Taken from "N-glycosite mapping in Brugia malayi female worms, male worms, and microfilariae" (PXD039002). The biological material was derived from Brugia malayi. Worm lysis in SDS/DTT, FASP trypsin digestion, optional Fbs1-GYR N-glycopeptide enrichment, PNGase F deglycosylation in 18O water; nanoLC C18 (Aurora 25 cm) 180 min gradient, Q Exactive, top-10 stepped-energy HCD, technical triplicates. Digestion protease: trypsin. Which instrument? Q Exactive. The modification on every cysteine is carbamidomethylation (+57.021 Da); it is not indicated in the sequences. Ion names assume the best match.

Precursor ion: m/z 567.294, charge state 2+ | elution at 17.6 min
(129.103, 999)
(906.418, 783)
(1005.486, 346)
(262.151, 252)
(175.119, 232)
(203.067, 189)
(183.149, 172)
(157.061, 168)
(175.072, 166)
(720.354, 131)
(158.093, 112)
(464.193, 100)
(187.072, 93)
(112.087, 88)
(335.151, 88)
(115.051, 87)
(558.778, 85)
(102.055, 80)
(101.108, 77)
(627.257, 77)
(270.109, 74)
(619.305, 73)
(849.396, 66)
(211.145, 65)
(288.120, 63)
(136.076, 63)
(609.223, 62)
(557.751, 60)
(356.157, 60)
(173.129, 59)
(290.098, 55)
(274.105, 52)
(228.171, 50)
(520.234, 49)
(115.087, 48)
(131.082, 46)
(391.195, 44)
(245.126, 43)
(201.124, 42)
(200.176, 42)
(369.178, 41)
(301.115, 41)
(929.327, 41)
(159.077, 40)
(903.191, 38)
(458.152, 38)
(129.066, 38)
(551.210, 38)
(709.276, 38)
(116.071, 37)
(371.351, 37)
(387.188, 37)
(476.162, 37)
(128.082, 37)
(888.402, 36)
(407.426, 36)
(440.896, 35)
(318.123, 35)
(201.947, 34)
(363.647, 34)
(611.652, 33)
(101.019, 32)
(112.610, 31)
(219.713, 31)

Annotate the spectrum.
y8 at 906.42; y9 at 1005.49; y2 at 262.15; y1 at 175.12; y6 at 720.35; y1-NH3 at 158.09; imm(R-NH3) at 112.09; p-NH3++ at 558.78; imm(E) at 102.06; a1 at 101.11; internal GET-H2O at 270.11; y5 at 619.31; y7 at 849.40; b2-NH3 at 211.15; internal GET at 288.12; b2 at 228.17; y4 at 520.23; y3 at 391.20; y2-NH3 at 245.13; a2 at 200.18; internal VGET at 387.19; y8-H2O at 888.40

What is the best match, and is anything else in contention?
KVGETVEESR (confidence 0.99)